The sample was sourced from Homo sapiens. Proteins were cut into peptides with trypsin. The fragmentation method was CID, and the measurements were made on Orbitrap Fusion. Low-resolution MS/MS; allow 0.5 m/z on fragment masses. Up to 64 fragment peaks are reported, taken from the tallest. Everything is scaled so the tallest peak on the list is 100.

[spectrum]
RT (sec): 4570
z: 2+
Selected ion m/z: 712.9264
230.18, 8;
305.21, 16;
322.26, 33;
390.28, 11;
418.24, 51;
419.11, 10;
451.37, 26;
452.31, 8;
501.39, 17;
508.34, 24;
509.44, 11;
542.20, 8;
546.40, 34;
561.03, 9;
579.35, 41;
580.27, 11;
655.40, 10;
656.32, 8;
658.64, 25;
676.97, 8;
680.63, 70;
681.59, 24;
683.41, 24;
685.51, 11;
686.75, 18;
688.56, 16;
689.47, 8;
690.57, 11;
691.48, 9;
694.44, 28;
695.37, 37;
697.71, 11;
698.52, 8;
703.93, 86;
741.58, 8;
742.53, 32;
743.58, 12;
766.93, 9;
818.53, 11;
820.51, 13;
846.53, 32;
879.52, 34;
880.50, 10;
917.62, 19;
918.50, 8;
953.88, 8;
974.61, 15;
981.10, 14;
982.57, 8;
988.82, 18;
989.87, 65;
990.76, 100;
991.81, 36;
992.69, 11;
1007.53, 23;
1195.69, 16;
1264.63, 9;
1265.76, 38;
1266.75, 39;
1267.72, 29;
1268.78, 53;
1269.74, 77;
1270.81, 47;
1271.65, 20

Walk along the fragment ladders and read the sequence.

Given a precursor m/z of 712.9264 and a charge of 2+, the neutral mass equals 1423.838 Da.

y ions: C-terminus first, starting mass water plus a proton (19.018):
y1 451.37: +432.35 = K(+304.21)
y2 508.34: +56.97 = G
y3 579.35: +71.01 = A
y4 742.53: +163.18 = Y
y5 879.52: +136.99 = H
y6 1007.53: +128.01 = Q
Final y -> MH+: 417.32 = L/I with the terminal +304.21

b ladder, starting at 1.007 for a proton, read from the N-terminus:
b1 418.24: +417.23 = L/I with the terminal +304.21
b2 546.40: +128.16 = Q
b3 683.41: +137.01 = H
b4 846.53: +163.12 = Y
b5 917.62: +71.09 = A
b6 974.61: +56.99 = G
From the final b ion to the full peptide (MH+, water subtracted): 432.22 = K(+304.21)

matched_peptide = [TMTpro]-IQHYAGK[TMTpro]; calculated_mass = 1423.843 Da. Note that the steps do not separate L from I.

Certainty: 0.99
Peaks accounted for: 390.28 (a1), 418.24 (b1), 419.11 (b1 iso1), 451.37 (y1), 452.31 (y1 iso1), 508.34 (y2), 546.40 (b2), 579.35 (y3), 580.27 (y3 iso1), 655.40 (a3), 683.41 (b3), 703.93 (prec-H2O++), 742.53 (y4), 743.58 (y4 iso1), 818.53 (a4), 846.53 (b4), 879.52 (y5), 880.50 (y5 iso1), 917.62 (b5), 918.50 (b5 iso1), 974.61 (b6), 1007.53 (y6)